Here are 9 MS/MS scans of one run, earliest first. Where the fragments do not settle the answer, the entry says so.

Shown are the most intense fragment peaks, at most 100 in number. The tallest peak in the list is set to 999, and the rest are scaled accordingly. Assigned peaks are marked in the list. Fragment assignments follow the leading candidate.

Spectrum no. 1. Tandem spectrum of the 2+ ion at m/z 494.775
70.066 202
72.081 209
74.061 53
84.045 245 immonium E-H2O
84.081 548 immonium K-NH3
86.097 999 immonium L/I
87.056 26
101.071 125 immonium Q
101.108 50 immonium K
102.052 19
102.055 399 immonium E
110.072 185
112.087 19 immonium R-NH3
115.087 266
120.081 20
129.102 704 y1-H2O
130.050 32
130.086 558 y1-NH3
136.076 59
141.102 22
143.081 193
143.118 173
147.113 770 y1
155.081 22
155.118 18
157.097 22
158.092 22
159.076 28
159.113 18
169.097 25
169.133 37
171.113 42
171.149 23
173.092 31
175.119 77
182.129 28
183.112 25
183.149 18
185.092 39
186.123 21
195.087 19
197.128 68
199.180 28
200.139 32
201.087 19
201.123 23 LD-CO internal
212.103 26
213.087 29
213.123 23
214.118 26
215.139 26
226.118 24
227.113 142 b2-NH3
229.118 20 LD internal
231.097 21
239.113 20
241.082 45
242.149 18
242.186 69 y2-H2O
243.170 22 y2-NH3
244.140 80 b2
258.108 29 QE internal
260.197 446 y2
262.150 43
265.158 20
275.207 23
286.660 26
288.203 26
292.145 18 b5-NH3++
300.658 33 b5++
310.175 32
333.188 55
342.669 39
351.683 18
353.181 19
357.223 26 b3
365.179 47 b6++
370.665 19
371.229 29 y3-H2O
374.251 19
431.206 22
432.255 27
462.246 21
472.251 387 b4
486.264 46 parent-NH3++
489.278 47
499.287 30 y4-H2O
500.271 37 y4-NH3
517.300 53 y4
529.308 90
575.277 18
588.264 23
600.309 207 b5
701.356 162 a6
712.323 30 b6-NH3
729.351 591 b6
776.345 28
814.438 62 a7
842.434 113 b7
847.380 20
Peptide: SRLDQELK
Probability correct: 0.80

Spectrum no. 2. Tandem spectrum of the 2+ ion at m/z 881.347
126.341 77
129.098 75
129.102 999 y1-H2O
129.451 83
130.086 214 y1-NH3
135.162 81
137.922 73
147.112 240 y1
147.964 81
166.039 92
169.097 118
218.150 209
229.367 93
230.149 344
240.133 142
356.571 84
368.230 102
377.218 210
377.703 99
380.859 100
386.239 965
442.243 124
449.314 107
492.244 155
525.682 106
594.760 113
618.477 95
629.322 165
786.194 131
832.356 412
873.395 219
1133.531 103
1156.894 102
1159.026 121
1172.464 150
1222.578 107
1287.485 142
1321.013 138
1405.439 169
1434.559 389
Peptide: KDGC[+57.0215]DWIC[+57.0215]C[+57.0215]LM[+15.9949]C[+57.0215]K
Probability correct: 0.55

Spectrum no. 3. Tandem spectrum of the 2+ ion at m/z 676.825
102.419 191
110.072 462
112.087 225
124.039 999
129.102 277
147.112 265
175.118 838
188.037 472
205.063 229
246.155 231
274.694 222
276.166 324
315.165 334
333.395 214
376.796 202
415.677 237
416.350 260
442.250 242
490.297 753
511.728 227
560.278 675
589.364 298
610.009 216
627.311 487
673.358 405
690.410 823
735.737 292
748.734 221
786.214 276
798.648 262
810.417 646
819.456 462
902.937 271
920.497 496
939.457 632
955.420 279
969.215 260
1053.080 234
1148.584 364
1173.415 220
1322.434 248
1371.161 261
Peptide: no confident match

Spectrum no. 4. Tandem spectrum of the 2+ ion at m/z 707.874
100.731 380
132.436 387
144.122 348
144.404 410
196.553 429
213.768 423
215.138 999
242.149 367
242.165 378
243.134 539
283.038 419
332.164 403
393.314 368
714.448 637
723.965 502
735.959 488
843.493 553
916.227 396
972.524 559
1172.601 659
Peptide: not identified

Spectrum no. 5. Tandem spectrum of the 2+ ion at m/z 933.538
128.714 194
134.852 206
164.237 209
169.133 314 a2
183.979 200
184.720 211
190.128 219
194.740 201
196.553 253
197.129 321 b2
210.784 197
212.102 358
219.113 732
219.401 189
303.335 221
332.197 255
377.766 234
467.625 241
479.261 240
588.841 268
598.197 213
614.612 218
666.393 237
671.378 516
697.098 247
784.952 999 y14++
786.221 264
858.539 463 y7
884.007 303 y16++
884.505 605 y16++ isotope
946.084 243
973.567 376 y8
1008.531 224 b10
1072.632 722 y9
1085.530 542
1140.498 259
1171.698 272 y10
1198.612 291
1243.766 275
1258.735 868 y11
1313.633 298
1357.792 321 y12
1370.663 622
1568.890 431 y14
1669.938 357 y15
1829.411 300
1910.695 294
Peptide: VPTPNVSVVDLTVRLEK
Probability correct: 0.90
Intensity explained: 41%

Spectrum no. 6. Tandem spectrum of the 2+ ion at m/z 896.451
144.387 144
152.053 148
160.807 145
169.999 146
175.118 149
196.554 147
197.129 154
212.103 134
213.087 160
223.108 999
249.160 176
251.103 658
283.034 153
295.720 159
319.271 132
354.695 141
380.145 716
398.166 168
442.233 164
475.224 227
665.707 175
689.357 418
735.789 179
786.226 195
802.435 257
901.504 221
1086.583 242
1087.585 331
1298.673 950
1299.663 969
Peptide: unassigned

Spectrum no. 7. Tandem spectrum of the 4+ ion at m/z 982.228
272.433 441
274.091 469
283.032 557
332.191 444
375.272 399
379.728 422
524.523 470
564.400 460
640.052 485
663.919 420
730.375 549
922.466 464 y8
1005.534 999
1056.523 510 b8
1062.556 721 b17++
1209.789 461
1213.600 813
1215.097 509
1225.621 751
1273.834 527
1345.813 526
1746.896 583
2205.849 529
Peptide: ELDIYHWVILRSSHTC[+57.0215]LSKTNSESM[+15.9949]ISMMLEAK
Probability correct: 0.50

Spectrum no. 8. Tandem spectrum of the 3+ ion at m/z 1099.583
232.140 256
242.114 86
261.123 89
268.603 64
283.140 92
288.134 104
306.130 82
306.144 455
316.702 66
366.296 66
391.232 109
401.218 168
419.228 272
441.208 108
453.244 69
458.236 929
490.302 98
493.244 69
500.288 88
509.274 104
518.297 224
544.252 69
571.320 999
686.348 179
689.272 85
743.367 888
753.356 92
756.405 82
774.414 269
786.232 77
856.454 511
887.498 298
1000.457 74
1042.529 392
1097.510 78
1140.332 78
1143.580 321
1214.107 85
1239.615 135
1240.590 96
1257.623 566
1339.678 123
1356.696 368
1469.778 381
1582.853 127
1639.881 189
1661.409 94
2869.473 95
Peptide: not identified

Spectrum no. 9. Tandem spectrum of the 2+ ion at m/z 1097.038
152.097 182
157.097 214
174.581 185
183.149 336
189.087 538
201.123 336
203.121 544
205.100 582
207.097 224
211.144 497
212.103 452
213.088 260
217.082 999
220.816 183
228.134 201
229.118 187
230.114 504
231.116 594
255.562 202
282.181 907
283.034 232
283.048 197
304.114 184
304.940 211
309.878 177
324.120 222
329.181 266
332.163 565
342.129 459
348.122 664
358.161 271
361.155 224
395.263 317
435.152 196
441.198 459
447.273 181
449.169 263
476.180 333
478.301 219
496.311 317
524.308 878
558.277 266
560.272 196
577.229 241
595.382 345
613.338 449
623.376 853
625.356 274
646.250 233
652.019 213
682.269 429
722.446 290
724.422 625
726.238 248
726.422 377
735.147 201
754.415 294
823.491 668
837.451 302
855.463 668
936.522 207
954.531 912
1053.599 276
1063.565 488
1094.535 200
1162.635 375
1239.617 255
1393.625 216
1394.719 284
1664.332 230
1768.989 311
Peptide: no confident match

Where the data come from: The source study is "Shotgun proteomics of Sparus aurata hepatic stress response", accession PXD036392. The sample is from Sparus aurata. Label-free shotgun proteomics of gilthead seabream liver to characterise the hepatic stress response. Three separate trials (overcrowding, repeated net handling with air exposure, and hypoxia) each compared a control group with a challenged group in triplicate tanks, with two fish sampled per tank. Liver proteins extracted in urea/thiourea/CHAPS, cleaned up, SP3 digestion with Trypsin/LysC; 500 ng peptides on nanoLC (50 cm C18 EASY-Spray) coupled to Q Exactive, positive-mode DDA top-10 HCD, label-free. Recorded for this sample: material: liver; trial: overcrowding; time: 54 days. Proteins were subjected to digestion with trypsin. Acquisition instrument: Q Exactive.